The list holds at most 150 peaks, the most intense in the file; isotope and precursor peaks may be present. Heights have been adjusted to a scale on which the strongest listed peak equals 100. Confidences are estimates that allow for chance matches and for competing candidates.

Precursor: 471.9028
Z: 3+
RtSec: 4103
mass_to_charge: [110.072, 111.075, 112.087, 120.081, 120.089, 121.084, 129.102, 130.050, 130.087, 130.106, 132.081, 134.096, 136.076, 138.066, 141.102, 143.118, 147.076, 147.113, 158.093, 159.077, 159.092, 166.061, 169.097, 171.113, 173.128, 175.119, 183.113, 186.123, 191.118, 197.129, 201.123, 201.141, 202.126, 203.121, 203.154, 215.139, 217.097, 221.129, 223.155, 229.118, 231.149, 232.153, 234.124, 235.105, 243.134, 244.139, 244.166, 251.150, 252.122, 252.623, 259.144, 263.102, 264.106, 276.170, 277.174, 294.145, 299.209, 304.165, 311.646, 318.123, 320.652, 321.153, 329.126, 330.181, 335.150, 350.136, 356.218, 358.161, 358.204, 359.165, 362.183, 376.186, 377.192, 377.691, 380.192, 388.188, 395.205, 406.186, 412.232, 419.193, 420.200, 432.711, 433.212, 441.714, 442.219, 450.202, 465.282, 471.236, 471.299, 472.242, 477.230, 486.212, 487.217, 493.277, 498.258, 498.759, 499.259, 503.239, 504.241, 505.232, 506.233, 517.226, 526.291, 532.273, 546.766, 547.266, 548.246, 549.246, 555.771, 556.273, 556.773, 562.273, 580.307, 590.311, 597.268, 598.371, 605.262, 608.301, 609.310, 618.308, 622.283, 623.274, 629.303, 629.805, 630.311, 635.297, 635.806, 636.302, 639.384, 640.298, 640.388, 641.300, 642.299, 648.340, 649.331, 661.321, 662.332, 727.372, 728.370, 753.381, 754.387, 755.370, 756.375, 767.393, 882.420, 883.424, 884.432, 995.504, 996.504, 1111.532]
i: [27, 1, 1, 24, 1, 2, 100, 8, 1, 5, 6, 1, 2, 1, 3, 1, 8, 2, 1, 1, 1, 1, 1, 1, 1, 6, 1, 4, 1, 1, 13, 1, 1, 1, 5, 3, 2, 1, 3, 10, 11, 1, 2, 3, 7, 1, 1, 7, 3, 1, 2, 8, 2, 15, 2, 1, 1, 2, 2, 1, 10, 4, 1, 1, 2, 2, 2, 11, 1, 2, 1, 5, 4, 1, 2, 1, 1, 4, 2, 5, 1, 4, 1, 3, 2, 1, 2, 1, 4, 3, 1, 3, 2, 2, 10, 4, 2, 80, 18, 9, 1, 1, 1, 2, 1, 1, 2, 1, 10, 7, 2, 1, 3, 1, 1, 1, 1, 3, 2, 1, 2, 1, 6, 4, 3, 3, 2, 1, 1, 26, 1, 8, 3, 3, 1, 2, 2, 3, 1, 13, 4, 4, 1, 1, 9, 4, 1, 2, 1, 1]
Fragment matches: 129.102 = a1, 503.239 = y4, 110.072 = immonium H, 640.298 = y5, 120.081 = immonium F, 504.241 = y4 13C, 276.170 = a2, 201.123 = int. DL-CO, 753.381 = y6, 358.161 = int. DLE, 320.652 = y5^2, 555.771 = y9^2, 498.258 = y8^2, 229.118 = int. DL, 505.232 = int. FDLE, 882.420 = y7, 263.102 = int. FD, 641.300 = y5 13C, 243.134 = int. LE, 556.273 = y9^2 13C, 251.150 = int. LH, 175.119 = y1, 629.303 = y10^2, 419.193 = b3, 130.106 = a1 13C, 376.186 = int. FDL, 629.805 = y10^2 13C, 498.759 = y8^2 13C, 406.186 = y3, 754.387 = y6 13C, 321.153 = y5^2 13C, 432.711 = y7-H2O^2, 883.424 = y7 13C, 235.105 = int. FD-CO, 486.212 = y4-NH3, 252.122 = y4^2, 630.311 = y10^2 13C2, 642.299 = y5 13C2, 223.155 = int. LH-CO, 441.714 = y7^2, 141.102 = int. PA-CO, 215.139 = int. LE-CO, 995.504 = y8, 661.321 = b5, 277.174 = a2 13C, 380.192 = int. ELH, 499.259 = y8^2 13C2, 121.084 = immonium F 13C, 493.277 = int. LELH, 556.773 = y9^2 13C2, 335.150 = y2, 264.106 = int. FD 13C, 356.218 = int. LEL, 304.165 = b2, 532.273 = b4, 487.217 = y4-NH3 13C, 359.165 = int. DLE 13C, 442.219 = y7^2 13C, 884.432 = y7 13C2, 433.212 = y7-H2O^2 13C, 202.126 = int. DL-CO 13C, 318.123 = y2-NH3, 996.504 = y8 13C, 362.183 = int. ELH-H2O, 506.233 = int. FDLE 13C, 420.200 = b3 13C, 252.623 = y4^2 13C, 158.093 = y1-NH3, 329.126 = int. PAC(cam), 244.139 = int. LE 13C, 623.274 = y5-NH3, 546.766 = y9-H2O^2, 547.266 = y9-H2O^2 13C, 111.075 = immonium H 13C, 112.087 = immonium R-NH3, 169.097 = int. PA
Proposed sequence: (cam)-VFDLELHPAC(cam)R (high)
Chemical formula: C62H96N18O18S | Backbone bonds with an ion: 10 of 10 | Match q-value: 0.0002 | Species: Homo sapiens | Order not shown by the fragments: none

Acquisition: Taxon: Homo sapiens. Sample conditions: strain: LN308 glioblastoma cell line; material: conditioned medium (secretome); medium: serum-free DMEM; extract: ethanol-precipitated proteins, tryptic digest. The sample was digested using trypsin. The mass spectrometer used was Q Exactive, with HCD as the fragmentation method.